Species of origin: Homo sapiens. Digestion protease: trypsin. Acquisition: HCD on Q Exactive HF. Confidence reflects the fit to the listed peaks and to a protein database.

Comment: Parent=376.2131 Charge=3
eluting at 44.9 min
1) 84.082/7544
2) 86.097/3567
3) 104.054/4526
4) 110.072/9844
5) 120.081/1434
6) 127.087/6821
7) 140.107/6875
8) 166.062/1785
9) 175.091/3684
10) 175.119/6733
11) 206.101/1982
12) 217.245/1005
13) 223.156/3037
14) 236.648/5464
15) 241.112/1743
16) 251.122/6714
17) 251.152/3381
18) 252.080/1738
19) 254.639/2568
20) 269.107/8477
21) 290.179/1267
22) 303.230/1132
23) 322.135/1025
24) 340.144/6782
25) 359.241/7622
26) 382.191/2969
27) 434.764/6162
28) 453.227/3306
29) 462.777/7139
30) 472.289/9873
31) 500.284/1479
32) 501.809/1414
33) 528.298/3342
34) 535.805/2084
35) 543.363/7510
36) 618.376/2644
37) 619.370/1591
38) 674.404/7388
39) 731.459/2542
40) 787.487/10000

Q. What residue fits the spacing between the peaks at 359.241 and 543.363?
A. The spacing of 184.122 matches lysine (K) with propionylation, whose residue mass is 184.121.

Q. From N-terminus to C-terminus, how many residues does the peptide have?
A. It contains 8 residues.

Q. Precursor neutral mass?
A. Applying (m/z − 1.00728) × 3 yields 1125.617 Da.

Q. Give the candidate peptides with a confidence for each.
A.
1) AMHLMK[Propionyl]K[Propionyl]R (0.90)

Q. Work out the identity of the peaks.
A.
787.49  y_5
110.07  H immonium
269.11  internal MH
359.24  y_2
543.36  y_3
674.40  y_4
462.78  y_6++
340.14  b_3
175.12  y_1
104.05  M immonium
175.09  a_2
86.10  L/I immonium
251.15  internal HL
528.30  y_7++
453.23  b_4
223.16  internal HL-CO
382.19  internal MHL
241.11  internal MH-CO
322.14  b_3-H2O

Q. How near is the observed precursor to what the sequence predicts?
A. Against the calculated m/z of 376.2123, the error is +2.1 ppm.

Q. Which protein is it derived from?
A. Protein FAM50A (FAM50A, Q14320), residues 14 to 21.

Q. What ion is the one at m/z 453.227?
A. Ion b_4 is the peak at m/z 453.227: the first 4 residues (AMHL), charge 1+.

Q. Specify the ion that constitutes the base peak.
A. The annotation at m/z 787.487 is y_5, which stands for the last 5 residues (LMKKR), charge 1+.